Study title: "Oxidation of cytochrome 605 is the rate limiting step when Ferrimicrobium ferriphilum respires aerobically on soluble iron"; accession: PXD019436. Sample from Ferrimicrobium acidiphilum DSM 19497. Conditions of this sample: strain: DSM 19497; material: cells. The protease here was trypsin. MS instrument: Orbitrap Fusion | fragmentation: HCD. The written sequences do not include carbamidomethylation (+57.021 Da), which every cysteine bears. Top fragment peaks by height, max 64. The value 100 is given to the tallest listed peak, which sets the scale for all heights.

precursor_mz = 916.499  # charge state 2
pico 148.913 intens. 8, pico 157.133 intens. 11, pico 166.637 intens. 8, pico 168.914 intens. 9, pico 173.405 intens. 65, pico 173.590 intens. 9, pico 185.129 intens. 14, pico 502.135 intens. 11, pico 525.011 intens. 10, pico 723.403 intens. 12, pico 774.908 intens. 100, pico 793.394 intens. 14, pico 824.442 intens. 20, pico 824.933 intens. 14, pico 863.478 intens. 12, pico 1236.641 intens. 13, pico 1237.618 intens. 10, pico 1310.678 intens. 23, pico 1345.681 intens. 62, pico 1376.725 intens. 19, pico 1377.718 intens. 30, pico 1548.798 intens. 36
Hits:
1. AIVPSGASTGKFEAVELR (prob. 60%)
Peak identities:
m/z 157.133: a2
m/z 185.129: b2
m/z 774.908: y15^2+
m/z 824.442: y16^2+
m/z 863.478: y7
m/z 1236.641: y11
m/z 1548.798: y15